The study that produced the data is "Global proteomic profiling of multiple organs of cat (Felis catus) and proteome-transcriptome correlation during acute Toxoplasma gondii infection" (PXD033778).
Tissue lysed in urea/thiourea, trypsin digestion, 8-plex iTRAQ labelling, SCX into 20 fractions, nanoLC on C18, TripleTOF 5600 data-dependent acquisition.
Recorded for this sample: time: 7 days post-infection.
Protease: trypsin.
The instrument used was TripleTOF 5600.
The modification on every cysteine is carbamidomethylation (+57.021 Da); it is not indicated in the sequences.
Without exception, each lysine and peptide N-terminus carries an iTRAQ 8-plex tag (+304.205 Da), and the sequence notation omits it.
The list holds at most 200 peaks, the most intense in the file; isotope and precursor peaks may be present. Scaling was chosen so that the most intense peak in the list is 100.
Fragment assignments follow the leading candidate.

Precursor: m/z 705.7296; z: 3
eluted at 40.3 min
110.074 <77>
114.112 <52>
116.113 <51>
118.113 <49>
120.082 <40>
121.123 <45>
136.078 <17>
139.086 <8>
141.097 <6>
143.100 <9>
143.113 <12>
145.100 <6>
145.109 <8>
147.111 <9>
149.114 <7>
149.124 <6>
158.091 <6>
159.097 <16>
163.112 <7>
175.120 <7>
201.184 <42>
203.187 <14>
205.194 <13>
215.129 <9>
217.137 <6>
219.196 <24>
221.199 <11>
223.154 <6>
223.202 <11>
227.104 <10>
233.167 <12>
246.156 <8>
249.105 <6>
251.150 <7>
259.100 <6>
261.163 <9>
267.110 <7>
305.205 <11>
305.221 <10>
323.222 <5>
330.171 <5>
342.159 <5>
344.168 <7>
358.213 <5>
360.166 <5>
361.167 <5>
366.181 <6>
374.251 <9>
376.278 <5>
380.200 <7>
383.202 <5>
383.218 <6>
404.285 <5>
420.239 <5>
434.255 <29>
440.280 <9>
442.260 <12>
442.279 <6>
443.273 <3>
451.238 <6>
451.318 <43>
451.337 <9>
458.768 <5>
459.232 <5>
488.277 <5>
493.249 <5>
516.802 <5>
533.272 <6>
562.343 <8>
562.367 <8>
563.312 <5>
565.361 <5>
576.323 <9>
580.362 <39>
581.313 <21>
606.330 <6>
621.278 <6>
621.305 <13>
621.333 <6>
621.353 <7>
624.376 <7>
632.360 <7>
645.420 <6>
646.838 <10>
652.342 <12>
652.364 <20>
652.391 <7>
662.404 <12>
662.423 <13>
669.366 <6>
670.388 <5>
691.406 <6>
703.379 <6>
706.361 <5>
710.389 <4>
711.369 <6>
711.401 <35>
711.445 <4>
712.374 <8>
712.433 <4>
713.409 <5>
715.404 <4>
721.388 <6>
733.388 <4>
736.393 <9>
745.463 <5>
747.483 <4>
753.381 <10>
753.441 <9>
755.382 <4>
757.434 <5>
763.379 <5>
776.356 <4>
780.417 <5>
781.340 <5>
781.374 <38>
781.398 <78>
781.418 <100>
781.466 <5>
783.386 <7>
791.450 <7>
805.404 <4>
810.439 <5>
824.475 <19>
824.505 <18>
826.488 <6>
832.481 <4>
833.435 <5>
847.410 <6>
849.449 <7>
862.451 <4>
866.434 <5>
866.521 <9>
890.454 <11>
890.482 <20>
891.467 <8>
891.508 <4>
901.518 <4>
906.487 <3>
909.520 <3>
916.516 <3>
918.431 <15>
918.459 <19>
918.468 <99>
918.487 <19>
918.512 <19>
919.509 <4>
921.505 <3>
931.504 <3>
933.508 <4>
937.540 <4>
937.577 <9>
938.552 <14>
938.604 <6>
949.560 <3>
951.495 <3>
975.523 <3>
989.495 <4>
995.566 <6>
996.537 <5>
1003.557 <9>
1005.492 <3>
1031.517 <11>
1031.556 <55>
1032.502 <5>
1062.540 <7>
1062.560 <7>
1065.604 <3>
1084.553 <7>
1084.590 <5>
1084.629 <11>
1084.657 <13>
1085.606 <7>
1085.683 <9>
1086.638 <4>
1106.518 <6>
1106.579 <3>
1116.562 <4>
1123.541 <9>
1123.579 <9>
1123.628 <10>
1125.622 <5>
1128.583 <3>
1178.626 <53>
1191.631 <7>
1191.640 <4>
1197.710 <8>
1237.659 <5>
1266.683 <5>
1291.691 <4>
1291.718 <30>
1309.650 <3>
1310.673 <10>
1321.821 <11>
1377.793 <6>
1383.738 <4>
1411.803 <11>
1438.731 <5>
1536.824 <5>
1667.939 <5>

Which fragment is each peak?
451.318 is y1 +K | 580.362 is y2 +E | 711.401 is y3 +M | 824.475 is y4 +L | 937.577 is y5 +L | 1084.629 is y6 +F | 1197.710 is y7 +I | 434.255 is b1 +E | 581.313 is b2 +F | 652.364 is b3 +A | 781.398 is b4 +E | 918.459 is b5 +H | 1031.556 is b6 +I | 1178.626 is b7 +F | 1291.718 is b8 +L | 562.343 is y2-H2O | 563.312 is b2-H2O | 763.379 is b4-H2O | 624.376 is a3 | 1003.557 is a6 | 110.074 is Imm-H | 114.112 is tag reporter | 116.113 is tag reporter | 118.113 is tag reporter

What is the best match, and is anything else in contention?
EFAEHIFLLMEK
Confidence: very high, 99%

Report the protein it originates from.
N-acylneuraminate cytidylyltransferase (CMAS, A0ABI7YXC5), residues 416 to 427.